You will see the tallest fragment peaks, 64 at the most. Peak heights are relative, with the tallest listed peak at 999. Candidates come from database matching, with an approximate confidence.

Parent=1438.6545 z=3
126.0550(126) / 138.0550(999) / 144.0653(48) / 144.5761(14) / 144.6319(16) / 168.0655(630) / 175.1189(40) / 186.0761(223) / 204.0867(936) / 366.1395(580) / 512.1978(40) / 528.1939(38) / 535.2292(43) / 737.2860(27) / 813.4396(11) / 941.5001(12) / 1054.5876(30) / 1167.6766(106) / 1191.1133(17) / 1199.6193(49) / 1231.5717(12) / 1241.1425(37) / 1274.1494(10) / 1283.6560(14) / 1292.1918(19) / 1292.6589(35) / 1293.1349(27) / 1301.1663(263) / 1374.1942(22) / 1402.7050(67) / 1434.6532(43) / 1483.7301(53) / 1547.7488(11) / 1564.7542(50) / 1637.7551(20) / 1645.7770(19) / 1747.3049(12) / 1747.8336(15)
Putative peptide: KIESINQQLLPLGNISDNMDR, glycosylated (about 1915 Da of glycan, composition uncertain), taking the precursor as the M+1 isotope peak
Confidence: probable, 90%
Other contenders: none in contention
Identified fragments:
- 138.0550: oxonium HexNAc fragment
- 204.0867: oxonium HexNAc
- 168.0655: oxonium HexNAc-2H2O
- 366.1395: oxonium HexHexNAc
- 1301.1663: Y1++
- 186.0761: oxonium HexNAc-H2O
- 1167.6766: b10
- 1402.7050: Y2++
- 1483.7301: Y3++
- 1564.7542: Y4++
- 1199.6193: Y0++
- 144.0653: oxonium HexNAc fragment
- 535.2292: y4
- 175.1189: y1
- 512.1978: oxonium HexHexNAcFuc
- 528.1939: oxonium Hex2HexNAc
- 1054.5876: b9
- 737.2860: y6
- 1374.1942: Y1+Fuc++
- 1645.7770: Y5++
- 1231.5717: y11
- 941.5001: b8
- 813.4396: b7

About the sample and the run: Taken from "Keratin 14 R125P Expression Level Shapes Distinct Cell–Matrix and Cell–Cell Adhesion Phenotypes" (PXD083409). Sample: Homo sapiens. Recorded for this sample: material: integrin adhesion complexes from keratinocytes; time: 72 h culture; extract: DTBP-crosslinked integrin adhesion complex isolation, in-gel trypsin digestion. Protease: trypsin. Recorded on Q Exactive HF.